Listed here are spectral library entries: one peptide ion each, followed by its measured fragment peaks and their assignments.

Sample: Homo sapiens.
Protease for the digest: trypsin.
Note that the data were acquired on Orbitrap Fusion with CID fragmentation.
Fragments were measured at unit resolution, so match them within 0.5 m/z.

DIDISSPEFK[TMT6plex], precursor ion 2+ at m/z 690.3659
201.1 4 a2
229.0 4 b2
274.1 3
344.0 24 b3
375.1 3
376.2 19 y1
377.1 4 y1 isotope
429.1 8 a4
431.1 3
457.1 22 b4
458.2 4 b4 isotope
500.1 13
518.5 3
519.2 3
523.3 7 y2
542.9 5
544.2 19 b5
567.4 4
574.8 3
576.2 13 y8(2+)
595.3 7
613.2 28 b6-18
631.2 29 b6
632.4 6 b6 isotope
634.4 4 y3-18
646.4 3
648.3 3
649.6 3
655.6 5
658.3 3
661.2 3
663.3 3
667.7 5
668.6 6
669.3 8
670.2 3
672.3 30
674.3 4
675.7 3
677.1 3
678.3 6
679.4 8
681.3 18 prec-18(2+)
684.2 4
705.0 3
736.1 3
749.4 100 y4
750.5 5 y4 isotope
755.0 3
760.2 3
761.3 3
836.5 42 y5
837.5 4 y5 isotope
847.1 4
848.1 4
857.0 5
887.3 7
905.3 3
923.4 60 y6
924.4 5 y6 isotope
926.4 3
1004.3 9 b9
1036.6 3 y7
1106.5 10
Confidence in the match: 0.99